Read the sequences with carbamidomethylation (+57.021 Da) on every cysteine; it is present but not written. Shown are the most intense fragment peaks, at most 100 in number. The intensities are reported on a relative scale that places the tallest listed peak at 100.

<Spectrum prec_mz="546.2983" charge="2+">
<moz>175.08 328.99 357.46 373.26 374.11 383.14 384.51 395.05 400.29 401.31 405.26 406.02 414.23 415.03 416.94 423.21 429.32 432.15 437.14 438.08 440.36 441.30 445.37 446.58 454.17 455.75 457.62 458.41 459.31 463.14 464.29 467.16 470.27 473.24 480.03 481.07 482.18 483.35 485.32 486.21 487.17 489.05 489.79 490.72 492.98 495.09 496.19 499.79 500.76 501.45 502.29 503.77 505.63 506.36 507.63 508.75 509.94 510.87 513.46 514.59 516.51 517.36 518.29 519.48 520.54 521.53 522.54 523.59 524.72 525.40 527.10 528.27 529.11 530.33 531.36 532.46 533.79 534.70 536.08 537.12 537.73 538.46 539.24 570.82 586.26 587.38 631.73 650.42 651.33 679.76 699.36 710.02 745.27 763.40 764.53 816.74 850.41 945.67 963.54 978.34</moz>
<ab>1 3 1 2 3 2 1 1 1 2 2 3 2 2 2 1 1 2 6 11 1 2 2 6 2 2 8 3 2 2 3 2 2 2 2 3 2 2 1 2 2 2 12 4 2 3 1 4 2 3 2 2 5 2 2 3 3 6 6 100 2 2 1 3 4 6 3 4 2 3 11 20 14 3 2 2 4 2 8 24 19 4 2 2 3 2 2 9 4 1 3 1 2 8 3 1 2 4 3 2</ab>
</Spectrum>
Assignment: ISQLEM[Oxidation]ARK
Match confidence: confident, 98%
Chemical formula: C45H82N14O15S; Monoisotopic mass: 1090.5805 Da; Bond coverage: 5 of 8; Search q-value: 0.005; Taxon: Mus musculus
Interpreted peaks: 537.12 is p-H2O(2+) | 489.79 is y8(2+) | 650.42 is y5 | 763.40 is y6 | 521.53 is y4 | 651.33 is y5 M+1 | 945.67 is b8 | 764.53 is y6 M+1

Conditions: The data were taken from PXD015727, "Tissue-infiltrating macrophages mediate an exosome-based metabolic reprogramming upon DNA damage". Origin (species): Mus musculus. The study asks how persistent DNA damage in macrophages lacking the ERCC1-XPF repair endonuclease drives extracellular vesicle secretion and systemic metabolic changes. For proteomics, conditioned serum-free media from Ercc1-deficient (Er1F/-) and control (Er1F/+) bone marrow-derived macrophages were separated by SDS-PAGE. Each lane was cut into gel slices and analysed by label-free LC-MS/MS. Sample conditions: run type: fraction series; material: bone marrow-derived macrophage conditioned medium; medium: serum-free medium; time: 24 hours culture; extract: SDS-PAGE gel slices, in-gel trypsin digest. Enzyme used for proteolysis: trypsin. MS/MS acquired on LTQ Orbitrap. MS2 resolution: low (0.5 m/z tolerance).